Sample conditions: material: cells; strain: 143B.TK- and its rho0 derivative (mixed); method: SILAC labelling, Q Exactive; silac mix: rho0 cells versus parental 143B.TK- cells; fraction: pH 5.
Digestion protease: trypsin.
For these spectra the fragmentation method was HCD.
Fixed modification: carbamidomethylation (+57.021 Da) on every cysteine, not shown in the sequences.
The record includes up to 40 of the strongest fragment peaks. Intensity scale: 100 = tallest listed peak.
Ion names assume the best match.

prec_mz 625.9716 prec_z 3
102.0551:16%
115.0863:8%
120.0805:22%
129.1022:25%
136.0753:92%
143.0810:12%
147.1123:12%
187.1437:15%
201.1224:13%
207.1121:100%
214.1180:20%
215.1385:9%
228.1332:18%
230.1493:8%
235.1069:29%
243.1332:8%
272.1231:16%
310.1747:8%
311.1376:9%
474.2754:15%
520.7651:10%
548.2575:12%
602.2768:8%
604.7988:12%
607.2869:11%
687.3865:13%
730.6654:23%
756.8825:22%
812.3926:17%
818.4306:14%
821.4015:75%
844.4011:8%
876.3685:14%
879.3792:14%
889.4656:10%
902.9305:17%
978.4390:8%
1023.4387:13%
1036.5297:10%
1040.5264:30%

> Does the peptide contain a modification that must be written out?
Yes, it bears deamidation on Q14.

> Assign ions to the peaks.
y1 +K = 147.1123 | y4 +YYQ(deam) = 602.2768 | y6 +LE = 844.4011 | y8 +PV = 1040.5264 | y8^2 = 520.7651 | y12^2 = 756.8825 | y13^2 +E = 821.4015 | y14^2 +Y = 902.9305 | b2 +AY = 235.1069 | y1-H2O = 129.1022 | y13-H2O^2 = 812.3926 | a2 = 207.1121 | LE-CO internal = 215.1385 | TK internal = 230.1493 | LE internal = 243.1332 | imm. E = 102.0551 | imm. Y = 136.0753

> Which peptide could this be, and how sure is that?
AYEDQTKPVLEYYQ(deam)K
Chance of being right: 98%

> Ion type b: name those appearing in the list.
b2.

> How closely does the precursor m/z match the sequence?
By calculation the m/z is 625.9719, which means an error of -0.4 ppm.